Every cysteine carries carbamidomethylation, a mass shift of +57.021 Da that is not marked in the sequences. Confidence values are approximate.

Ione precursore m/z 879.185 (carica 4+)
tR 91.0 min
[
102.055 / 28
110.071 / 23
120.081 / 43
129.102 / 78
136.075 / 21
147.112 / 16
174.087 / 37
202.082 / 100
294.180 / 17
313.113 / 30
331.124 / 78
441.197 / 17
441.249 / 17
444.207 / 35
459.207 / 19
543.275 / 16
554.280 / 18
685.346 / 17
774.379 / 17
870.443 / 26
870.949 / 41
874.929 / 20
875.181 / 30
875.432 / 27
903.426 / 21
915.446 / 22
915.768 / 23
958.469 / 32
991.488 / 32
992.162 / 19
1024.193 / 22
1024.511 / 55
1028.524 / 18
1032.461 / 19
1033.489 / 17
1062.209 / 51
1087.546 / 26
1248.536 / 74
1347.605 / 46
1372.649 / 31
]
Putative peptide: NSEIVVKPNLEYKELCHLVSEEEAFDFFK
Match confidence: almost certain, 99%
Also possible: -
Modifications: only the fixed ones
Molecular formula: C160H241N37O50S
Share of listed intensity explained: 66%
Backbone bonds with an ion: 14 of 28
From protein: Pseudouridylate synthase PUS7L (PUS7L, Q9H0K6)
Species: Homo sapiens
Neutral mass: 3512.711 Da
Order taken from the database: N1-S2, V6-K7, P8-H17, S20-E21, A24-D26
Matched peaks:
- imm(E), 102.06
- imm(H), 110.07
- imm(F), 120.08
- y1-H2O, 129.10
- imm(Y), 136.08
- y1, 147.11
- a2, 174.09
- b2, 202.08
- y2, 294.18
- b3-H2O, 313.11
- b3, 331.12
- y3, 441.25
- b4, 444.21
- b5, 543.28
- b17+++, 685.35
- y6, 774.38
- parent-NH3++++, 874.93
- parent-NH3++++ isotope, 875.18
- parent-NH3++++ 2nd isotope, 875.43
- y7, 903.43
- y8, 1032.46
- y10, 1248.54
- y11, 1347.61
- y22++, 1372.65

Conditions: The sample was sourced from Homo sapiens. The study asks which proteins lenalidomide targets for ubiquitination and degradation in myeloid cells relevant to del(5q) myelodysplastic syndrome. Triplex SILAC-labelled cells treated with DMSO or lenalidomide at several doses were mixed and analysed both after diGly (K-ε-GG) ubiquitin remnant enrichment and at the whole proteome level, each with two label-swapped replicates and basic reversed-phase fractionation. The sample: extract: whole proteome; method: triplex SILAC (light/medium/heavy), basic reversed-phase fractionation, Q Exactive; silac mix: light lenalidomide 1 uM, medium lenalidomide 10 uM, heavy DMSO; fraction: 13. The peptides come from proteins digested with trypsin. Precursor fragmentation: HCD.